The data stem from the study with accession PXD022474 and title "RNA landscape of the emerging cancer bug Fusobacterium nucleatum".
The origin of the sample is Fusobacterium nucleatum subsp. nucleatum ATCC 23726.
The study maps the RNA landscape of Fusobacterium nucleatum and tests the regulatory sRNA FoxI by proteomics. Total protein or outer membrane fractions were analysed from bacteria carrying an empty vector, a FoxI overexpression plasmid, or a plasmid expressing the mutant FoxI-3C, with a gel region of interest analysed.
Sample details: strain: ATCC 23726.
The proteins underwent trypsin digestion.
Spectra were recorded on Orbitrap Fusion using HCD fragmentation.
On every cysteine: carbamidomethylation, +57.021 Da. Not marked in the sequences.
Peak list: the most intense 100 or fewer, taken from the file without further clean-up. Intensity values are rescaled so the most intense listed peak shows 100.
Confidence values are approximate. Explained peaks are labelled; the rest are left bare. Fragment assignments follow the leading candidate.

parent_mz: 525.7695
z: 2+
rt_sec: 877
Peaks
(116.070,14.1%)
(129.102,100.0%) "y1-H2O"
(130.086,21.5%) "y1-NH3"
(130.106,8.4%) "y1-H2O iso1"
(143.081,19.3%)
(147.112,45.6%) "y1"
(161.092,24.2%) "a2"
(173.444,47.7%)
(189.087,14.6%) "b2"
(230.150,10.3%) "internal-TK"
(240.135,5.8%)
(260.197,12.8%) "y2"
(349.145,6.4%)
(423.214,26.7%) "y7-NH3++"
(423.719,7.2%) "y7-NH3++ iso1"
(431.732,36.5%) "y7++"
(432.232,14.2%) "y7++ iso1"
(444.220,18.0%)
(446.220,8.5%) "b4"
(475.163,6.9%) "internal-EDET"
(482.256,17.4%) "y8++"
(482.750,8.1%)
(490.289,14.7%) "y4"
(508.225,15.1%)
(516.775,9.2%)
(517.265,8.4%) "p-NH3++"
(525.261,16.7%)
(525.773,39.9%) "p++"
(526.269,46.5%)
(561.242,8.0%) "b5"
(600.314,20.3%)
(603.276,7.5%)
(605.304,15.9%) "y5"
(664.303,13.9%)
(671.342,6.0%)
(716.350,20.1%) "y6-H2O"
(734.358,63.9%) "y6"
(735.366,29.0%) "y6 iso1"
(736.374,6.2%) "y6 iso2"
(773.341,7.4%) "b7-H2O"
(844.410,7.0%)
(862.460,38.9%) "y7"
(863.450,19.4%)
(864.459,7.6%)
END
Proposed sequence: STKEDETIK 0.99
Mods: none
Chemical formula: C43H75N11O19
Share of listed intensity explained: 68%
Bonds covered: 7 of 8
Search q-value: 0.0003
Source protein: Receptor family ligand-binding protein (HMPREF0397_0475, D5RB90)
Protein positions: 28-36
Protein's organism: Fusobacterium nucleatum
Residues whose order the peaks leave open: E6-T7